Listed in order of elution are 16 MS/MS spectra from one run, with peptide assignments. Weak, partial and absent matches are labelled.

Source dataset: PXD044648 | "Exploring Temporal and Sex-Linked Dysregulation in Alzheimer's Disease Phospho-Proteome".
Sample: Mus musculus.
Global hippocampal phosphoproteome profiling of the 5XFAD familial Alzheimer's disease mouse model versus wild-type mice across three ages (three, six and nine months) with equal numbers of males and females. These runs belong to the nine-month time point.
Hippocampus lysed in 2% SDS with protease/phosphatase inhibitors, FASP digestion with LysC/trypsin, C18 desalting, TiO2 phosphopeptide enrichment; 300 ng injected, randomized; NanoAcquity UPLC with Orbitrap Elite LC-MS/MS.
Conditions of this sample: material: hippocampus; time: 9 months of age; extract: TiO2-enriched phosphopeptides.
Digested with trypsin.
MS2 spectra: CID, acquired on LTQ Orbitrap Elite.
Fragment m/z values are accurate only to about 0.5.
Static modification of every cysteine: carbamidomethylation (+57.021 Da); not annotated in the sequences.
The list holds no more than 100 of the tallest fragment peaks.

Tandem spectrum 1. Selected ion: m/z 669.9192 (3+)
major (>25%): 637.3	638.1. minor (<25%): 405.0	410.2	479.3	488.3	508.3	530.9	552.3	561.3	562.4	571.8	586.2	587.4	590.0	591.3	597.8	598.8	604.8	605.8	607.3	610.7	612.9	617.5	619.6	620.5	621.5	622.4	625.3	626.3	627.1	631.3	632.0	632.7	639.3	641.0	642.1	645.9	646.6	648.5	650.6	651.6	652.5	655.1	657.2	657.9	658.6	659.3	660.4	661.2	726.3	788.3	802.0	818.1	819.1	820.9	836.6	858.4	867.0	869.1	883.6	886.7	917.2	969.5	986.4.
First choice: THS[Phospho]REQSSQES[Phospho]GEETR - less likely, 20% / THS[Phospho]REQS[Phospho]SQESGEETR - less likely, 15% / THS[Phospho]REQSS[Phospho]QESGEETR - less likely, 15% / T[Phospho]HSREQSSQES[Phospho]GEETR - less likely, 10% / anything else - about even, 40%
The peaks do not settle the modification site.
Fragment ions for the leading candidate: 637.3 prec-H3PO4+++; 659.3 y11++; 818.1 b14-H3PO4++; 836.6 y14-H3PO4++; 867.0 b14++

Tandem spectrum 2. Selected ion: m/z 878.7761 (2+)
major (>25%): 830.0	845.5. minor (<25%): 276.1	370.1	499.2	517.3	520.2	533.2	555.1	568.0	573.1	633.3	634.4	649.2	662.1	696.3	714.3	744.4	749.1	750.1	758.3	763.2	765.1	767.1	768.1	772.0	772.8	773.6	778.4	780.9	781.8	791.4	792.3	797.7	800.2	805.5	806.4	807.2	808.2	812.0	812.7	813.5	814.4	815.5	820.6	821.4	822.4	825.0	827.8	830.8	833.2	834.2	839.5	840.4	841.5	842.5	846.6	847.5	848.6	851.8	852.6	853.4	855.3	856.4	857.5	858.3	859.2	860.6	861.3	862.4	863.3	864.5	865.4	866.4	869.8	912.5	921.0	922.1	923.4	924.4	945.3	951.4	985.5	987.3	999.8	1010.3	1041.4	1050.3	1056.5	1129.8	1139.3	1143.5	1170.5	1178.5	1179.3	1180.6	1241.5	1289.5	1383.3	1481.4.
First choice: GGGS[Phospho]ESEQS[Phospho]EEEDEK - more likely than not, 80% / GGGSES[Phospho]EQS[Phospho]EEEDEK - less likely, 20%
The peaks do not settle the modification site.
Taxon: Mus musculus
Fragment ions for the leading candidate: 276.1 y2; 370.1 b5-H3PO4; 520.2 y4; 555.1 b6; 649.2 y5; 714.3 b8-H3PO4; 812.0 b8; 821.4 y13++; 830.0 prec-H3PO4++; 945.3 y7; 1139.3 b11-H3PO4; 1289.5 y10; 1383.3 b13-H3PO4; 1481.4 b13

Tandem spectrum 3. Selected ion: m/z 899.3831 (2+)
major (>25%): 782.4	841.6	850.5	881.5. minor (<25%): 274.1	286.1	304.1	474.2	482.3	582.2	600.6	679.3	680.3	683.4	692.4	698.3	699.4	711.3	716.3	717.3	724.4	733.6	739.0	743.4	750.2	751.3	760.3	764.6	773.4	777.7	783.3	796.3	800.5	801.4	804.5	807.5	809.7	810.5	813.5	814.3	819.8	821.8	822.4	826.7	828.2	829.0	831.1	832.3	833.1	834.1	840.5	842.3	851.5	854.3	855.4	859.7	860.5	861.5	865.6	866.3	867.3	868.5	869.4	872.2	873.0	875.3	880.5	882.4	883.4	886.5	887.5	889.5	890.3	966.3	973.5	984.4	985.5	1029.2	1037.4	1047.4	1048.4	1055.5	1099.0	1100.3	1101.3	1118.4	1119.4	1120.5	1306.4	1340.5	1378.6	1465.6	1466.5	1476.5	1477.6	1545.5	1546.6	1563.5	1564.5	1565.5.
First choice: HPSHSTS[Phospho]PSGPGDEVAR - about even, 50% / HPSHS[Phospho]TSPSGPGDEVAR - about even, 40%
The peaks do not settle the modification site.
Taxon: Mus musculus
Fragment ions for the leading candidate: 304.1 b3-H2O; 474.2 y4; 716.3 b7-H3PO4; 717.3 b7-H3PO4 M+1; 743.4 y7; 773.4 y15-H2O++; 782.4 y15++; 800.5 y8; 801.4 y8 M+1; 813.5 b8-H3PO4; 831.1 y16++; 850.5 prec-H3PO4++; 887.5 y9; 966.3 y10-H2O; 984.4 y10; 985.5 y10 M+1; 1037.4 b10-H2O; 1306.4 b13-H2O; 1378.6 y14-H3PO4; 1465.6 y15-H3PO4; 1466.5 y15-H3PO4 M+1; 1476.5 y14; 1477.6 y14 M+1; 1545.5 y15-H2O; 1563.5 y15; 1564.5 y15 M+1

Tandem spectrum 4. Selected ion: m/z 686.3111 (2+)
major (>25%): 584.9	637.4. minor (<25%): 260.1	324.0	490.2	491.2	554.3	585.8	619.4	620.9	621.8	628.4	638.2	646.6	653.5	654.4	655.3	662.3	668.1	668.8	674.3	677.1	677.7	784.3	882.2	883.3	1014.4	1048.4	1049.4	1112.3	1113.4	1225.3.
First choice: RS[Phospho]PTSTGDTELK - highly likely, 95%
Modified residues: phosphorylation on S2
Theoretical neutral mass: 1370.6079 Da
Cleavages seen: 3 of 11
Taxon: Mus musculus
Residues whose order the peaks leave open: R1-S2, P3-D8, T9-E10, L11-K12
Fragment ions: 260.1 y2; 324.0 b2; 490.2 y4; 491.2 y4 M+1; 637.4 prec-H3PO4++; 677.1 prec-H2O++; 784.3 b8-H3PO4; 882.2 b8; 883.3 b8 M+1; 1014.4 b10-H3PO4; 1048.4 y10; 1049.4 y10 M+1; 1112.3 b10; 1113.4 b10 M+1

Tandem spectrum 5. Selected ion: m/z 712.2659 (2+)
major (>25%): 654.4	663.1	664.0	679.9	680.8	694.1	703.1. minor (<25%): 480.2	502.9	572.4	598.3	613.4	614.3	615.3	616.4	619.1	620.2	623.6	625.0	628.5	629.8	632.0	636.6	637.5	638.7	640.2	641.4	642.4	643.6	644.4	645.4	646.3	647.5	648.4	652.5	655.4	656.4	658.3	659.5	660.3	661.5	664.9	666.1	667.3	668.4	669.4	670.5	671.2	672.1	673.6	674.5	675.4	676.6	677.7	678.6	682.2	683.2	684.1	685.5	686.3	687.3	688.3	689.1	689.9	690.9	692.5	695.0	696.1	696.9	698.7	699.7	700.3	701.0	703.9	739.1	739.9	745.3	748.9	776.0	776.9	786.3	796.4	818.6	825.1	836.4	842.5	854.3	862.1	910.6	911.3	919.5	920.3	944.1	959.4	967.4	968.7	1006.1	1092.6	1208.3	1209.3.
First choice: S[Phospho]QGSTSNSDWM[Oxidation]K - about even, 45% / SQGS[Phospho]TSNSDWM[Oxidation]K - less likely, 15% / SQGSTS[Phospho]NSDWM[Oxidation]K - less likely, 10% / SQGST[Phospho]SNSDWM[Oxidation]K - less likely, 10% / anything else - less likely, 20%
The peaks do not settle the modification site.
Fragment ions for the leading candidate: 480.2 y3; 644.4 b7-H3PO4; 663.1 prec-H3PO4++; 682.2 y5; 703.1 prec-H2O++; 796.4 y6

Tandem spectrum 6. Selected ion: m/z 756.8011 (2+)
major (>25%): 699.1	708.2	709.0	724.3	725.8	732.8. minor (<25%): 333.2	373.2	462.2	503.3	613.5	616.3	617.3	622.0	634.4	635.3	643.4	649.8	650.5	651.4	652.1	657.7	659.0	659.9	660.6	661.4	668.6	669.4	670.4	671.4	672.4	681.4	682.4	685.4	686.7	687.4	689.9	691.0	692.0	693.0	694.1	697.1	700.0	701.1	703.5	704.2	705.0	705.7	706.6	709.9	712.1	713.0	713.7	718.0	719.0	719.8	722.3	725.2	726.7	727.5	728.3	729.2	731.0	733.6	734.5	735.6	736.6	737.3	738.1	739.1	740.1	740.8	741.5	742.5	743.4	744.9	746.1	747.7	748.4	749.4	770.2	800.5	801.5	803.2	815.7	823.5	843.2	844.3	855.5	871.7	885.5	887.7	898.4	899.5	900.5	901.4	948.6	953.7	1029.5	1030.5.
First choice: TAS[Phospho]GSSVTS[Phospho]LEGTR - about even, 40% / T[Phospho]ASGSSVTS[Phospho]LEGTR - less likely, 35% / TASGS[Phospho]SVTS[Phospho]LEGTR - less likely, 10% / anything else - less likely, 15%
The peaks do not settle the modification site.
Taxon: Mus musculus
Fragment ions for the leading candidate: 333.2 y3; 708.2 prec-H3PO4++; 724.3 y6-H2O; 725.2 y6-H2O M+1; 747.7 prec-H2O++; 1029.5 y9; 1030.5 y9 M+1

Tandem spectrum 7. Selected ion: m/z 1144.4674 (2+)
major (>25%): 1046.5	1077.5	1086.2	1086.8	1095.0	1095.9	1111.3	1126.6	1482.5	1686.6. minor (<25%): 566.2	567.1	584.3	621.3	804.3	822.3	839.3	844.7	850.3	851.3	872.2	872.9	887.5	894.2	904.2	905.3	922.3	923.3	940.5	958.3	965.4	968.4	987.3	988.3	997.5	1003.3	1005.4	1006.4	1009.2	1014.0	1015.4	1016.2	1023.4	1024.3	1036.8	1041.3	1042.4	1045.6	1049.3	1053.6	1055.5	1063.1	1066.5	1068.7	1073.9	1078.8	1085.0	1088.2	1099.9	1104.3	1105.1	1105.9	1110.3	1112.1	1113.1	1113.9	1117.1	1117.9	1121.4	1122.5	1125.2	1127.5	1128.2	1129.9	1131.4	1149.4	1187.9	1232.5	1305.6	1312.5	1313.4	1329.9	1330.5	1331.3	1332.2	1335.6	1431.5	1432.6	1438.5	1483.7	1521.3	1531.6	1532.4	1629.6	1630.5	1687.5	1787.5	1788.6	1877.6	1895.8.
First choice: EENQTGPTTT[Phospho]PSDTQDLDMK - almost certain, 98%
Modified residues: phosphorylation on T10
Theoretical neutral mass: 2286.9199 Da
Cleavages seen: 11 of 19
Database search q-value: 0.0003
Taxon: Mus musculus
Residues whose order the peaks leave open: N3-T5, P11-S12, T14-Q15, D16-L17, D18-K20
Fragment ions: 584.3 b5-H2O; 621.3 y5; 839.3 b8-H2O; 850.3 y7; 851.3 y7 M+1; 940.5 b9-H2O; 958.3 b9; 965.4 y8; 1015.4 y18++; 1041.3 b10-H3PO4; 1042.4 b10-H3PO4 M+1; 1095.0 prec-H3PO4++; 1121.4 b10-H2O; 1122.5 b10-H2O M+1; 1131.4 y10-H2O; 1149.4 y10; 1232.5 y11-H3PO4; 1312.5 y11-H2O; 1313.4 y11-NH3; 1330.5 y11; 1431.5 y12; 1432.6 y12 M+1; 1438.5 b13; 1531.6 y14-H3PO4; 1532.4 y13; 1629.6 y14; 1630.5 y14 M+1; 1686.6 y15; 1687.5 y15 M+1; 1877.6 b17-H2O; 1895.8 b17

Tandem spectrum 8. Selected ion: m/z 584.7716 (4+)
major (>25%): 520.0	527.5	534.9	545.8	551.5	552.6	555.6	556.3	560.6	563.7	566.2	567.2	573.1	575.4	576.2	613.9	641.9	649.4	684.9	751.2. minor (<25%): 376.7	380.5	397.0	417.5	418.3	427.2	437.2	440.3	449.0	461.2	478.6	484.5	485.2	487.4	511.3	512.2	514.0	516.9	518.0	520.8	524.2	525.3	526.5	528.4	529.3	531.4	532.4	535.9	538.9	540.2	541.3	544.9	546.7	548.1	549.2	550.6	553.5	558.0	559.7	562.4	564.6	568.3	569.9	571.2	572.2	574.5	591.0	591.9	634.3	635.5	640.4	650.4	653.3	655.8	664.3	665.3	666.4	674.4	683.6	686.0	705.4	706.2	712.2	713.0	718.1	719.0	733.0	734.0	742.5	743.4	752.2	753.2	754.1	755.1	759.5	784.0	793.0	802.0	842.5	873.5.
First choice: QADVPAAVTDAAATT[Phospho]PAAEDAATK - highly likely, 95%
Modified residues: phosphorylation on T15
Theoretical neutral mass: 2335.0581 Da
Cleavages seen: 11 of 23
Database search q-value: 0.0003
Taxon: Mus musculus
Residues whose order the peaks leave open: Q1-P5, A13-T14, P16-A17, E19-K24
Fragment ions: 511.3 b5; 555.6 b12++; 560.6 prec-H3PO4++++; 613.9 y12++; 634.3 y6; 641.9 b14++; 649.4 y13++; 653.3 b7; 683.6 b15-H3PO4++; 684.9 y14++; 705.4 y7; 706.2 y7 M+1; 742.5 y15++; 793.0 y16++; 842.5 y17++; 873.5 y9

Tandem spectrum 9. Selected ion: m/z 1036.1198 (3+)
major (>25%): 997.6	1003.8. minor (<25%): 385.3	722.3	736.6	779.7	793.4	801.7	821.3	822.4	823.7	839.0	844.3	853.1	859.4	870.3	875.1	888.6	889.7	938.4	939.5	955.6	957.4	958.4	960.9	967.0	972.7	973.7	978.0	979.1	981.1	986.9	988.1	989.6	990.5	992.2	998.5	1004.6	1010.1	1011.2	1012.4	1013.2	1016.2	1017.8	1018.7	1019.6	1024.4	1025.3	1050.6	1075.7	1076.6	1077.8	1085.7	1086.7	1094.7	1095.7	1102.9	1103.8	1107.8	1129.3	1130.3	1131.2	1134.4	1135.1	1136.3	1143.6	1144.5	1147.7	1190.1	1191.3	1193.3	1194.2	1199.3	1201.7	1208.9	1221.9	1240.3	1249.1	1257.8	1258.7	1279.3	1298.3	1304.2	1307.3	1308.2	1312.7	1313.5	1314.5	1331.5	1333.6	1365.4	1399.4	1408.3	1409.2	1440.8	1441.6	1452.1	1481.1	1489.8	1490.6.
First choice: KYSDVEVPASVTGHSFASDGDSGTCS[Phospho]PLR - highly likely, 85% / KYSDVEVPASVTGHSFASDGDSGT[Phospho]CSPLR - less likely, 10%
The peaks do not settle the modification site.
Modified residues: phosphorylation on S26
Theoretical neutral mass: 3105.3387 Da
Cleavages seen: 9 of 28
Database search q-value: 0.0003
Taxon: Mus musculus
Residues whose order the peaks leave open: K1-Y2, S3-E6, P8-G13, H14-A17, S18-D19, G20-D21, G23-S26, P27-R29
Fragment ions for the leading candidate: 385.3 y3; 722.3 b6; 821.3 b7; 822.4 b7 M+1; 859.4 y8-H3PO4; 870.3 y7; 989.6 b19++ or b9; 1003.8 prec-H3PO4+++; 1075.7 b21++; 1094.7 y22-H3PO4++ or y21++; 1129.3 y10; 1130.3 y10 M+1; 1143.6 y22++; 1312.7 b26-H3PO4++; 1331.5 y12; 1333.6 b13; 1408.3 y27++

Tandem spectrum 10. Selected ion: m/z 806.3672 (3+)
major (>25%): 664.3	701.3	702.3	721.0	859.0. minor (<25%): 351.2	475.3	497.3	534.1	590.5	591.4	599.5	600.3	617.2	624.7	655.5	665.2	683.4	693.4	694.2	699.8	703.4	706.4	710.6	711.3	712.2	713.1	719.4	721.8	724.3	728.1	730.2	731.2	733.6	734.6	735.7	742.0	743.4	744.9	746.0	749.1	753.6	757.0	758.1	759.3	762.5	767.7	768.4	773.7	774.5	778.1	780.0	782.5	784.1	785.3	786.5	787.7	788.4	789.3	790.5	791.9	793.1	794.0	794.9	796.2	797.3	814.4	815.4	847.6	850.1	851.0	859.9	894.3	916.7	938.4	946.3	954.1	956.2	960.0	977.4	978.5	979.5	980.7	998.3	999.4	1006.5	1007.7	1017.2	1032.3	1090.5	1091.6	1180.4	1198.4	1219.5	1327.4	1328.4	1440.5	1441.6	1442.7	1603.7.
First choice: QNS[Phospho]ATESAESIEIYIPEAQTR - about even, 60% / QNSAT[Phospho]ESAESIEIYIPEAQTR - less likely, 35%
The peaks do not settle the modification site.
Taxon: Mus musculus
Fragment ions for the leading candidate: 475.3 y4; 590.5 b11-H2O++; 664.3 b12++; 694.2 b6-NH3; 701.3 y6; 702.3 y6 M+1; 711.3 b6; 721.0 b13++; 773.7 prec-H3PO4+++; 793.1 b14-H2O++; 814.4 y7; 859.0 b15++; 960.0 y17-H2O++; 977.4 y8; 978.5 y8 M+1; 998.3 b9; 999.4 b9 M+1; 1090.5 y9; 1180.4 b11-H2O; 1198.4 b11; 1219.5 y10; 1327.4 b12; 1328.4 b12 M+1; 1440.5 b13; 1441.6 b13 M+1; 1603.7 b14

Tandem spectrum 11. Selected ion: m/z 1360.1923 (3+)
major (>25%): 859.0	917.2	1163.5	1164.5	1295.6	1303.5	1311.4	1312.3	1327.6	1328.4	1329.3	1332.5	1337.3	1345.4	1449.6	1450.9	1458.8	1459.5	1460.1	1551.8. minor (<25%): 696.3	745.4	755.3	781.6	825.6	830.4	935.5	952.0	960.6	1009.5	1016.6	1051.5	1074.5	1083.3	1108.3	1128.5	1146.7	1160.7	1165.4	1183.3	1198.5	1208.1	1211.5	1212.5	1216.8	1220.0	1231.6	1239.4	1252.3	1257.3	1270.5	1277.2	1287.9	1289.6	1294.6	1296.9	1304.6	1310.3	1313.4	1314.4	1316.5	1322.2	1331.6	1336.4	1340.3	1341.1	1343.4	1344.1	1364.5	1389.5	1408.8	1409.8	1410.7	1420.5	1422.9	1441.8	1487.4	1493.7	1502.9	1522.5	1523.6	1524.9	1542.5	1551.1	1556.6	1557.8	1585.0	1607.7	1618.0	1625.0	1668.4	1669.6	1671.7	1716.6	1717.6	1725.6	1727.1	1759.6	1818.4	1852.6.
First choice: DAEEALDSFGGAPLDNSADDADADGPGDS[Phospho]GDGEDELEMTK - about even, 60% / DAEEALDSFGGAPLDNSADDADADGPGDSGDGEDELEMT[Phospho]K - less likely, 20% / DAEEALDSFGGAPLDNS[Phospho]ADDADADGPGDSGDGEDELEMTK - less likely, 10%
The peaks do not settle the modification site.
Taxon: Mus musculus
Fragment ions for the leading candidate: 1051.5 y9; 1074.5 b11-H2O; 1163.5 b12; 1164.5 b12 M+1; 1295.6 y25++; 1327.6 prec-H3PO4+++; 1345.4 b28++; 1458.8 y28++; 1522.5 y30++; 1551.1 y31++; 1607.7 b33++; 1625.0 y32++; 1668.4 y33++; 1716.6 y16; 1717.6 y16 M+1; 1725.6 y34++

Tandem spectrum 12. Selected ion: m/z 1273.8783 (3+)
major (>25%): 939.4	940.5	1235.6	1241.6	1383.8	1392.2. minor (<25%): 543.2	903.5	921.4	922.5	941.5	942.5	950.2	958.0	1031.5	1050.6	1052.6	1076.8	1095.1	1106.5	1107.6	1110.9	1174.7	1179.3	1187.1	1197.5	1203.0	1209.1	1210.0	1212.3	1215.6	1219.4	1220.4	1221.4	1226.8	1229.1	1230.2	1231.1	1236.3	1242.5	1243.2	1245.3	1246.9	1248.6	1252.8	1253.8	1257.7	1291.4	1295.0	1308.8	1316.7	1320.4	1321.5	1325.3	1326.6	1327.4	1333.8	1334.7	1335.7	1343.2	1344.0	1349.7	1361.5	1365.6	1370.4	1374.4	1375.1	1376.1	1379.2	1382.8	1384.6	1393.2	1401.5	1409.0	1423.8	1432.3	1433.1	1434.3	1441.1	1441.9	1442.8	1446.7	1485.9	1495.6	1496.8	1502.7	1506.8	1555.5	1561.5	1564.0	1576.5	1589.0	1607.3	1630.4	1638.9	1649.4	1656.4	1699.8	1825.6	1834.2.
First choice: GHDLS[Phospho]PLAS[Phospho]DILTNTSGSM[Oxidation]DEGDDYLPPTTPAVEK - less likely, 35% / GHDLS[Phospho]PLASDILTNTS[Phospho]GSM[Oxidation]DEGDDYLPPTTPAVEK - less likely, 10% / GHDLS[Phospho]PLASDILTNTSGS[Phospho]M[Oxidation]DEGDDYLPPTTPAVEK - less likely, 10% / GHDLSPLASDILTNTS[Phospho]GS[Phospho]M[Oxidation]DEGDDYLPPTTPAVEK - less likely, 5% / anything else - about even, 40%
The peaks do not settle the modification site.
Fragment ions for the leading candidate: 543.2 y5; 939.4 y9; 940.5 y9 M+1; 1052.6 y10; 1095.1 b20++; 1215.6 y11; 1221.4 y23++; 1241.6 prec-H3PO4+++; 1361.5 b12-H2O; 1432.3 b26-H2O++; 1441.1 b26++; 1502.7 y14; 1638.9 b31-H3PO4++

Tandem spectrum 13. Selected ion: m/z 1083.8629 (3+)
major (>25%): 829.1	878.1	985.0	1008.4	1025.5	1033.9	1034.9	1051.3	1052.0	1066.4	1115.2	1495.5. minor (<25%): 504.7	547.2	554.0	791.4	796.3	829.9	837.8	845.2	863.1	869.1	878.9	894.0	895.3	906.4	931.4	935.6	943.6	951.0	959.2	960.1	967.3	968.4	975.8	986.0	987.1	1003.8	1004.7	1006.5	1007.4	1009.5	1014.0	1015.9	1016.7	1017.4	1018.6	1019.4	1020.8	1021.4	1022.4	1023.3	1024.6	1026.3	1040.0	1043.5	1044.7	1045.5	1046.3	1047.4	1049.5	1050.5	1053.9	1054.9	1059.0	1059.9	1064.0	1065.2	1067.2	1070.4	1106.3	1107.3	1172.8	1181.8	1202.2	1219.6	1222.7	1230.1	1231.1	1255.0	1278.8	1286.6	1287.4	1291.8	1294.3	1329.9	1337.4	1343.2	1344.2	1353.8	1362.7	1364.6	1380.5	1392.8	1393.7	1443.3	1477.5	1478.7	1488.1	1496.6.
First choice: INHTVILDDPFDDPPDLLIPDRS[Phospho]PEPTK - highly likely, 90% / INHTVILDDPFDDPPDLLIPDRSPEPT[Phospho]K - less likely, 10%
The peaks do not settle the modification site.
Modified residues: phosphorylation on S23
Theoretical neutral mass: 3248.5642 Da
Cleavages seen: 11 of 27
Taxon: Mus musculus
Residues whose order the peaks leave open: I1-H3, P10-D12, P14-L18, P20-K28
Fragment ions for the leading candidate: 504.7 y9-H3PO4++; 791.4 b7; 796.3 y7-H3PO4; 829.1 y15-H3PO4++ or y14++; 878.1 y15++; 906.4 b8; 935.6 y16++; 1008.4 y26+++ or y9-H3PO4; 1015.9 b18++; 1017.4 y18-H3PO4++; 1021.4 b9; 1022.4 b9 M+1; 1051.3 prec-H3PO4+++; 1066.4 y18++ or y19-H3PO4++; 1106.3 y9; 1107.3 y9 M+1; 1115.2 y19++; 1172.8 y20++; 1219.6 y10; 1230.1 y21++; 1286.6 y22++; 1294.3 y23-H3PO4++; 1343.2 y23++; 1362.7 b12-H2O; 1392.8 y24++; 1443.3 y25++; 1478.7 b13-NH3; 1495.5 b13; 1496.6 b13 M+1

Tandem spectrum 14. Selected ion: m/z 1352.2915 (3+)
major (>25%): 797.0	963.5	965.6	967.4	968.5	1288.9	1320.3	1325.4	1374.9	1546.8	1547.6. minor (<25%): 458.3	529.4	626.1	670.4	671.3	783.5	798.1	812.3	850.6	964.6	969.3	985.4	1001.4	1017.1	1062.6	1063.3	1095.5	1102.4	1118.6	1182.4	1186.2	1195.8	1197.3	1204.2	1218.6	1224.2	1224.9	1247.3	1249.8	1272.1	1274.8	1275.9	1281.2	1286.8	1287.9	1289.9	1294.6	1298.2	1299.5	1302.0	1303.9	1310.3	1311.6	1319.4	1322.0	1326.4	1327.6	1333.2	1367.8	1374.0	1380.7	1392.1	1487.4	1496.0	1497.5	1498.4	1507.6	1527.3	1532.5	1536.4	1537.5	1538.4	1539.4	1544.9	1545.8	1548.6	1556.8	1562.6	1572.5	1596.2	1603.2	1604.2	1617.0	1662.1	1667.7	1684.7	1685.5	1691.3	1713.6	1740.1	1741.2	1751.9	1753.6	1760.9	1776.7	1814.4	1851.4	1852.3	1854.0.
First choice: QILPTPSLIPTIEEEDS[Phospho]DEDCPQGSQQPSLPDPVSR - highly likely, 85% / QILPTPSLIPTIEEEDSDEDCPQGS[Phospho]QQPSLPDPVSR - less likely, 5% / QILPTPSLIPT[Phospho]IEEEDSDEDCPQGSQQPSLPDPVSR - less likely, 5%
The peaks do not settle the modification site.
Modified residues: phosphorylation on S17
Theoretical neutral mass: 4053.8402 Da
Cleavages seen: 13 of 35
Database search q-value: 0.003
Taxon: Mus musculus
Residues whose order the peaks leave open: Q1-T5, P6-L8, T11-I12, S17-C21, P22-Q26, P28-S29, P31-D32, P33-R36
Fragment ions for the leading candidate: 458.3 y4; 670.4 y6; 671.3 y6 M+1; 783.5 y7; 797.0 y15++; 850.6 b8; 963.5 b9; 964.6 b9 M+1; 967.4 y9; 968.5 y9 M+1; 1095.5 y10; 1197.3 y21++; 1274.8 b12; 1498.4 y26++; 1544.9 b27++; 1546.8 y27++; 1603.2 y28++; 1751.9 y31++; 1776.7 b16

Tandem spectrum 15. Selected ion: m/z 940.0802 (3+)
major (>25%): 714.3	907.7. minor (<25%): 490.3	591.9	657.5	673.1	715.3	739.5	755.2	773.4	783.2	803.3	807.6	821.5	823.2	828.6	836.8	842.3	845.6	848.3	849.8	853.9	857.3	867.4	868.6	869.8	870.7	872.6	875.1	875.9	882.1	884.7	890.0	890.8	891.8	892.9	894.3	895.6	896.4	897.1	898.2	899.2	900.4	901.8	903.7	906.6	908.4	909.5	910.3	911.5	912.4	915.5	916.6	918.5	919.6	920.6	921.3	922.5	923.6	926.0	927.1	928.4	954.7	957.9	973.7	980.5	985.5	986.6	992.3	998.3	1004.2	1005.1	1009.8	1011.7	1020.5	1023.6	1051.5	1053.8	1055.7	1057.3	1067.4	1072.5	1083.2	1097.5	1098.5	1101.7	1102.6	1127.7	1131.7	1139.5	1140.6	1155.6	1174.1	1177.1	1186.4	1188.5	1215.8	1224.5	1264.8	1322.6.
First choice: TDLLNPEEAEDQLADIAS[Phospho]VGS[Phospho]PFAR - almost certain, 98%
Modified residues: phosphorylation on S18 and phosphorylation on S21
Theoretical neutral mass: 2817.2147 Da
Cleavages seen: 6 of 24
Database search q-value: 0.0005
Taxon: Mus musculus
Residues whose order the peaks leave open: T1-L4, P6-I16, S18-V19, G20-S21, P22-R25
Fragment ions: 490.3 y4; 714.3 y6; 884.7 b16++; 907.7 prec-H3PO4+++; 954.7 b18-H3PO4++; 980.5 y8; 1004.2 b19-H3PO4++; 1051.5 y9; 1131.7 y20++; 1139.5 y21-H3PO4++; 1188.5 y21++

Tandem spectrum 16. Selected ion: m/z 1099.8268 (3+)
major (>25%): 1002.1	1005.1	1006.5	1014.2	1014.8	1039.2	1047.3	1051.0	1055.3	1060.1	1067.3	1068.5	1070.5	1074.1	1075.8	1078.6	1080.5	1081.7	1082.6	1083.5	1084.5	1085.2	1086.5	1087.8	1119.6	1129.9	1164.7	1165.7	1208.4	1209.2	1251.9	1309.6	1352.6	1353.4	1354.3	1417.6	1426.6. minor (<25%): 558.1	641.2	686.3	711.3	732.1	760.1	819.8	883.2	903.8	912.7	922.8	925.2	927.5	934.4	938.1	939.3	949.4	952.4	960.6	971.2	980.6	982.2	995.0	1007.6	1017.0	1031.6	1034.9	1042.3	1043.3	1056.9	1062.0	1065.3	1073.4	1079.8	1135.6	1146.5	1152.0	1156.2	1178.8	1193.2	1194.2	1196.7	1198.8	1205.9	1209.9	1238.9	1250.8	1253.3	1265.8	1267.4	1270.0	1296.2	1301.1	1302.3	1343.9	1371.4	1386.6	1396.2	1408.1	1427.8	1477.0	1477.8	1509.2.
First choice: ESETFSDSSPIEIIDEFPTFVSAKDDS[Phospho]PK - highly likely, 90% / ESETFSDSSPIEIIDEFPTFVS[Phospho]AKDDSPK - less likely, 5%
The peaks do not settle the modification site.
Modified residues: phosphorylation on S27
Theoretical neutral mass: 3296.4537 Da
Cleavages seen: 10 of 28
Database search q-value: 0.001
Taxon: Mus musculus
Residues whose order the peaks leave open: E1-E3, S6-D7, P10-E12, I13-V21, S22-K24, D26-K29
Fragment ions for the leading candidate: 641.2 y5; 927.5 y8; 995.0 y17++; 1067.3 prec-H3PO4+++; 1164.7 y20++; 1208.4 y21++; 1251.9 y22++; 1309.6 b12 or y23++; 1352.6 y24++; 1386.6 b25++; 1426.6 y25++; 1477.0 y26++